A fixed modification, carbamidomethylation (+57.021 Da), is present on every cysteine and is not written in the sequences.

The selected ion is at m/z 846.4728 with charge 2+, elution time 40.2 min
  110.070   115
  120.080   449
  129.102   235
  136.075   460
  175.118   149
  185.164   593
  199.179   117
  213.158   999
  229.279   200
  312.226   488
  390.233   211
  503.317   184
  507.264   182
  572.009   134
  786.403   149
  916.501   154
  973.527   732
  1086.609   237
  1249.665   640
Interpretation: VLVMYLGNAVELGVSK [almost certain]
PTMs: none
Error: -1.0 ppm
Protein: Oligopeptide ABC transporter, ATP-binding protein (VC_1095, Q9KT10)
Observed mass: 1690.931 Da
Residues whose order the peaks leave open: V1-L2, N8-E11, G13-K16
Ions assigned: 129.102 y1-H2O, 136.075 Y immonium, 185.164 a2, 213.158 b2, 312.226 b3, 390.233 y4, 503.317 y5, 507.264 internal-LVMY, 916.501 y9, 973.527 y10, 1086.609 y11, 1249.665 y12

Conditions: Sampled organism(s): Vibrio cholerae O1 biovar El Tor str. N16961. Recorded for this sample: material: cell lysate immunoprecipitate; genotype: wild type with SPA-tagged vcdP over-expression plasmid; treatment: anti-FLAG pull-down; medium: LB; time: mid-log phase. The enzyme used for digestion was trypsin. The peptide ions were fragmented by HCD; the mass spectrometer was Q Exactive Plus.